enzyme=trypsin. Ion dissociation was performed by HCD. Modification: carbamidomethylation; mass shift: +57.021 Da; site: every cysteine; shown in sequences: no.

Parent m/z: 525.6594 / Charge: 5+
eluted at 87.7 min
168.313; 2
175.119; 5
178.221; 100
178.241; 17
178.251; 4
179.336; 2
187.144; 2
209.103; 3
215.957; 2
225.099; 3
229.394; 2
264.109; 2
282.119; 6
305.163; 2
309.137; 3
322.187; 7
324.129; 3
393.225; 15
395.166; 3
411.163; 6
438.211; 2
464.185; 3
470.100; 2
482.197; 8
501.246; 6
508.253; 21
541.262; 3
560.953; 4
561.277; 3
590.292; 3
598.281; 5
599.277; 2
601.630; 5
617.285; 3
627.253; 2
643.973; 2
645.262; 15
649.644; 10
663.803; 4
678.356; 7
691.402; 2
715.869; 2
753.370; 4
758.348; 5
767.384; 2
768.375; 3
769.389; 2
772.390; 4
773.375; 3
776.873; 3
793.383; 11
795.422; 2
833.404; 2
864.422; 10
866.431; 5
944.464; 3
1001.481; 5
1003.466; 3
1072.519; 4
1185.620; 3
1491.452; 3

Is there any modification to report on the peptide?
None to report.

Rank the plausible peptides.
SGHEAYIVSHNMLLAHADAVDAFR
Estimated confidence: very strong

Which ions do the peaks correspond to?
175.12 = y1, 209.10 = int. AH, 225.10 = int. SH, 264.11 = b3-H2O, 282.12 = b3, 305.16 = y2-NH3, 322.19 = y2, 324.13 = int. GHE, 393.23 = y3, 395.17 = int. GHEA, 411.16 = b4, 438.21 = int. VSHN, 464.19 = b5-H2O, 482.20 = b5, 501.25 = y9^2, 508.25 = y4, 541.26 = b10^2, 560.95 = y15^3, 590.29 = y5-NH3, 598.28 = b11^2, 627.25 = b6-H2O, 645.26 = b6, 649.64 = b18^3, 663.80 = b12^2, 678.36 = y6, 758.35 = b7, 768.38 = b22^3, 772.39 = y14^2, 776.87 = b14^2, 793.38 = y7, 864.42 = y8, 944.46 = b9, 1001.48 = y9, 1072.52 = y10, 1185.62 = y11

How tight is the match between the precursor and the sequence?
Calculated m/z 525.6593 implies an error of +0.2 ppm.

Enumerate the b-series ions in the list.
b3, b4, b5, b6, b7, b9, b10, b11, b12, b14, b18 and b22.

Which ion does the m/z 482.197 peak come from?
The ion at m/z 482.197 is b5, corresponding to the first 5 residues (SGHEA), charge 1+.